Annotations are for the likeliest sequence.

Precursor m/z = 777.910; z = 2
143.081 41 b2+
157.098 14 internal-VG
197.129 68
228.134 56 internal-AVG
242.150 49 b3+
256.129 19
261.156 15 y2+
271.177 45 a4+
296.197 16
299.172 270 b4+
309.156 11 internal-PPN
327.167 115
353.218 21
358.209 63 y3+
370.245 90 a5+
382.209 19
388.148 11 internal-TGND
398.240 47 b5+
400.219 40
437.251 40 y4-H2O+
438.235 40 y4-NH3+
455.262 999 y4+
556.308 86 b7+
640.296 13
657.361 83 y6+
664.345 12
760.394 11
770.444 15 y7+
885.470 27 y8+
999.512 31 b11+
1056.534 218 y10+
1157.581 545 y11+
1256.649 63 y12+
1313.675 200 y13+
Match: AAVGVTGNDITTPPNK
Reliability: 0.99
Mods: none; Theoretical neutral mass: 1553.8049 Da; Explained intensity: 90%; Bonds covered: 13 of 15; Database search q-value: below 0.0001; Neutral mass: 1553.805 Da; Order not shown by the fragments: N15-K16

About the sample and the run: This sample is of Mus musculus origin. The sample: material: RNA pull-down eluate from differentiated neuronal cell lysate; extract: desthiobiotinylated RNA affinity purification. The digest was prepared with trypsin. For these measurements the instrument was Q Exactive HF. Fragment peaks have been charge-reduced to 1+ wherever their charge could be determined.